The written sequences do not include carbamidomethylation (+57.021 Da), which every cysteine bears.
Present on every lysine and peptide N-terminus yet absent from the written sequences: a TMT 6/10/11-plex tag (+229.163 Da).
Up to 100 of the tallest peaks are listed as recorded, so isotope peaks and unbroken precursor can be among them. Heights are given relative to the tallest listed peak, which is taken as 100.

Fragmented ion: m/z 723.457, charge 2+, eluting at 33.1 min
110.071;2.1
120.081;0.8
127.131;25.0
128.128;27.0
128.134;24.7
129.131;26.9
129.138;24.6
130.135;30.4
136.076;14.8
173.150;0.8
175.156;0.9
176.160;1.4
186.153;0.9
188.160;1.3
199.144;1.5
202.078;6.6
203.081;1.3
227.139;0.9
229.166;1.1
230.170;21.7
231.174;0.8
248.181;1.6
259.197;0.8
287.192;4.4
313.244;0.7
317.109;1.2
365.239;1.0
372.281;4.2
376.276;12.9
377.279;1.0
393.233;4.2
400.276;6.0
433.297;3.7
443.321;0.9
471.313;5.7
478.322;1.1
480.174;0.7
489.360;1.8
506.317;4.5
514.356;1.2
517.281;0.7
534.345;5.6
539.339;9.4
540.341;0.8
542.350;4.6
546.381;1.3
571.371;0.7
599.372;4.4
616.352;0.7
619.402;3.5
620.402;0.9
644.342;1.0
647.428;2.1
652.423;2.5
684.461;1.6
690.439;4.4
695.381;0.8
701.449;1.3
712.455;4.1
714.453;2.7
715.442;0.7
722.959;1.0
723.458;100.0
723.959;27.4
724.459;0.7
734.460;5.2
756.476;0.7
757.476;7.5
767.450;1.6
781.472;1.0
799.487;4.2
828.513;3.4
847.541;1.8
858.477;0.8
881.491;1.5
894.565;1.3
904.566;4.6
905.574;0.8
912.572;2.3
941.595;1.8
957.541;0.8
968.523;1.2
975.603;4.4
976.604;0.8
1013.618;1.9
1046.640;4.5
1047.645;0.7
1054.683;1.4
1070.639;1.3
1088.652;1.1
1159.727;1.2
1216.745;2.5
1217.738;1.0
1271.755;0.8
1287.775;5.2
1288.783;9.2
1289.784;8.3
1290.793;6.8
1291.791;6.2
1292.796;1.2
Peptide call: GLAAGLSITGK - toss-up, 50%; alternatively GIAAGLSITGK - toss-up, 50%
These differ only by I and L, which have the same mass.
Observed mass: 1444.899 Da
Fragment ions under the best match: parent^2 = 723.458 | reporter = 130.135 | parent^2 13C = 723.959 | reporter = 128.128 | reporter = 129.131 | reporter = 127.131 | reporter = 128.134 | reporter = 129.138 | tag ion = 230.170 | y1 = 376.276 | b2 = 400.276 | b3 = 471.313 | y3 = 534.345 | y5 = 734.460 | y7 = 904.566 | b4 = 542.350 | y9 = 1046.640 | b1 = 287.192 | y8 = 975.603 | b5 = 599.372 | b7 = 799.487 | a2 = 372.281 | b6 = 712.455 | y2 = 433.297 | parent-H2O^2 = 714.453 | b8 = 912.572 | y4 = 647.428 | b9 = 1013.618 | y6 = 847.541 | a6 = 684.461 | b10 = 1070.639 | b8-H2O = 894.565 | a4 = 514.356 | y10 = 1159.727 | y1 13C = 377.279 | b7-H2O = 781.472 | a3 = 443.321 | y8 13C = 976.604 | tag ion 13C = 231.174 | a1 = 259.197 | y7 13C = 905.574 | parent^2 13C2 = 724.459 | y9 13C = 1047.645

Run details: Organism: Chryseobacterium sp. P567. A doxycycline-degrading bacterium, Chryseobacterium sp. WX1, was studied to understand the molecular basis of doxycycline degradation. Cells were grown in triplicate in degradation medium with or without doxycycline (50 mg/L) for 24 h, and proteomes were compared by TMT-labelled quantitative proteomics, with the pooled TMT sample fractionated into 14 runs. Sample conditions: strain: WX1; material: cells; time: 24 h; medium: doxycycline degradation medium. The sample was digested using trypsin. Measured on Orbitrap Exploris 480 (HCD).